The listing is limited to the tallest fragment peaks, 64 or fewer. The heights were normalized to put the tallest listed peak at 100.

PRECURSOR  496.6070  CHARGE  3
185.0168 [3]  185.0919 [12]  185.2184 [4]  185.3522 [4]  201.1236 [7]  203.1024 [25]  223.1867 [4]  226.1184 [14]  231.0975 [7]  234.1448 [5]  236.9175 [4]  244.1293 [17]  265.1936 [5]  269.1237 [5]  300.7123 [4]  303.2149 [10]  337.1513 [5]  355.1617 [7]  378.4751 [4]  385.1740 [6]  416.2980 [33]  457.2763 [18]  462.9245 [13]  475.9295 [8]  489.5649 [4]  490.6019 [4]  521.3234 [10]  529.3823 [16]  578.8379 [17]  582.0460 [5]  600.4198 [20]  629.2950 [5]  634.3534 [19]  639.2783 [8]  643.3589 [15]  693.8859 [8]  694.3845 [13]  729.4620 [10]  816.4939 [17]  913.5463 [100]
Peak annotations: y2 +KR (303.21), y3 +L (416.30), y4 +I (529.38), y4++ (265.19), y5 +A (600.42), y5++ (300.71), y6 +E (729.46), y7 +S (816.49), y8 +P (913.55), y8++ (457.28), y9++ +K (521.32), y10++ +D (578.84), y11++ +E (643.36), y12++ +T (693.89), y12+++ (462.92), b2 +TT (203.10), y11-H2O++ (634.35), b2-H2O (185.09), p-H2O+++ (490.60), internal TE (231.10), internal DK (244.13), internal PSEA (385.17), y12++ M+1 (694.38)
Sequences that fit:
  TTEDKPSEAILKR (99%)
Modified residues: none | Mass error: +0.0 ppm | Share of listed intensity explained: 81% | Backbone bonds with an ion: 11 of 12 | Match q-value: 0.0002 | Protein match: Leucine--tRNA ligase (leuS, Q8KBY2) | Measured neutral mass: 1486.799 Da

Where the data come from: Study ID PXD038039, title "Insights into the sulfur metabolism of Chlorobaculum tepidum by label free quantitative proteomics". The sample originates from Chlorobaculum tepidum TLS. Sample details: material: extracellular sulfur globules; time: 20 hours post incubation. Proteins were cut into peptides with trypsin. MS2 fragmentation method: HCD.